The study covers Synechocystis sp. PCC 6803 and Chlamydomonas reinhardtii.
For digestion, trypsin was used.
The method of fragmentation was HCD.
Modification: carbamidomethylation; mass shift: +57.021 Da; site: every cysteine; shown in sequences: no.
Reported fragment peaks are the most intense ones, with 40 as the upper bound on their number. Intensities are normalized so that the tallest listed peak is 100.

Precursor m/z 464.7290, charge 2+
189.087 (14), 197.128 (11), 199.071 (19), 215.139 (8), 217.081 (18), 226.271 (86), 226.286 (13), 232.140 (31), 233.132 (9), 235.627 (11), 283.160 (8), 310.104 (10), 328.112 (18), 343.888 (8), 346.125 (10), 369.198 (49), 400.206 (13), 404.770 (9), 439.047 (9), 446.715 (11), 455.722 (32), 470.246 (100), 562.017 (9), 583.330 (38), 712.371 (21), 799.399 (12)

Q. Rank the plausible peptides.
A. ESEITHGR (confidence 99%)

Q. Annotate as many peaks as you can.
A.
189.087 → a2
197.128 → int(IT-H2O)
199.071 → b2-H2O
215.139 → int(IT)
217.081 → b2
232.140 → y2
235.627 → y4++
283.160 → y5-H2O++
328.112 → b3-H2O
346.125 → b3
369.198 → y3
400.206 → y7++
455.722 → p-H2O++
470.246 → y4
583.330 → y5
712.371 → y6
799.399 → y7

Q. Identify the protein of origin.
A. Light-harvesting complex stress-related protein 3.1, chloroplastic (LHCSR3.1, P0DO19, Chlamydomonas reinhardtii), residues 85 to 92 (other genes whose proteins hold it: 2).

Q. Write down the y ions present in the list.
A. y2, y3, y4, y5, y6 and y7.

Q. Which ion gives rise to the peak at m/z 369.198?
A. The peak at m/z 369.198 comes from y3, that is, the last 3 residues (HGR), charge 1+.